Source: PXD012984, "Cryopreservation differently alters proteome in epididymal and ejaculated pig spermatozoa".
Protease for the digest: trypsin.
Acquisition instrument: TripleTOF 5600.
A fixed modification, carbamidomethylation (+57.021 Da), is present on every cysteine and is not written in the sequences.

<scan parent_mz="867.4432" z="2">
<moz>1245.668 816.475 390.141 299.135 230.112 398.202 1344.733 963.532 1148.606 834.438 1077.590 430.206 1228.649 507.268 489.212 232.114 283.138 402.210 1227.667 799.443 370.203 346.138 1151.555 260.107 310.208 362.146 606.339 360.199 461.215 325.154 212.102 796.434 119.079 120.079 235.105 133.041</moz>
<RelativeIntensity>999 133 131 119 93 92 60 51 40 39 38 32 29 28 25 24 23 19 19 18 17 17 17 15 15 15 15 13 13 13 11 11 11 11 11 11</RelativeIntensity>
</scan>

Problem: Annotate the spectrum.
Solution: 120.079: imm F, 133.041: imm C(cam), 212.102: b(2)-18, 230.112: b(2), 260.107: int(CV), 283.138: int(PAN), 360.199: y(3), 362.146: a(3), 390.141: b(3), 430.206: int(PANF), 461.215: a(4), 489.212: b(4), 507.268: y(4), 606.339: y(5), 799.443: y(7)-17, 816.475: y(7), 963.532: y(8), 1077.590: y(9), 1148.606: y(10), 1228.649: y(11)-17, 1245.668: y(11), 1344.733: y(12)

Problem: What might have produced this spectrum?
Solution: TQCVPANFPLVFNAR
Assignment confidence: 99%

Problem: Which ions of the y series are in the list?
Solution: y3, y4, y5, y7, y8, y9, y10, y11 and y12.